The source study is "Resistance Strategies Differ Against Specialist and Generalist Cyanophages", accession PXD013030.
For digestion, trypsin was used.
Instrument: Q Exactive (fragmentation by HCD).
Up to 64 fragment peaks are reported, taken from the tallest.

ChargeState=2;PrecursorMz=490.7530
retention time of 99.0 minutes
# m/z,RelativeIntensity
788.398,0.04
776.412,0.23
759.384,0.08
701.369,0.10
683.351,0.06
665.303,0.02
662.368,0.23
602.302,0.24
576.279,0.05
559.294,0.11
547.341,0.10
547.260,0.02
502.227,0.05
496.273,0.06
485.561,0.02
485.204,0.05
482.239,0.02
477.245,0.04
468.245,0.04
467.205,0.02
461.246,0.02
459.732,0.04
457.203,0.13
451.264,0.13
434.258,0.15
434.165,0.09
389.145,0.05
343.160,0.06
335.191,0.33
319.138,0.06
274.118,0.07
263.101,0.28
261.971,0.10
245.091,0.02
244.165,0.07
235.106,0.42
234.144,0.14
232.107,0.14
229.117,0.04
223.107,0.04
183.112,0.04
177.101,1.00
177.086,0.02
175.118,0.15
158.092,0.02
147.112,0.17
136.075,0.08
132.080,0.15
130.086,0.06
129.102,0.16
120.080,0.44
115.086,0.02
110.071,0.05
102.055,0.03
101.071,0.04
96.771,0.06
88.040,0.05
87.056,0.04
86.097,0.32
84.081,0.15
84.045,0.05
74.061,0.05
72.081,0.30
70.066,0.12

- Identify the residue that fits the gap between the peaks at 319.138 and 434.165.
  They sit 115.027 apart, and that matches aspartate (D) (residue mass 115.027).

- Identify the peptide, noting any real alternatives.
  (+57.02)-FNDLVTSK [0.85]

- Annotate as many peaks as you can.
  - immonium V, 72.081
- immonium T, 74.061
- immonium K-NH3, 84.081
- immonium L/I, 86.097
- immonium N, 87.056
- immonium D, 88.040
- immonium F, 120.080
- y(1)-H2O, 129.102
- y(1)-NH3, 130.086
- y(1), 147.112
- a(1), 177.101
- internal DL, 229.117
- y(2), 234.144
- b(2), 319.138
- y(3), 335.191
- internal NDL, 343.160
- b(3), 434.165
- y(4), 434.258
- precursor-NH3(2+), 482.239
- y(5), 547.341
- y(6), 662.368
- y(7)-NH3, 759.384
- y(7), 776.412

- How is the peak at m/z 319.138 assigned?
  The identity of the m/z 319.138 peak is b(2): the first 2 residues (FN), charge 1+.

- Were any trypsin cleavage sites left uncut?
  Zero.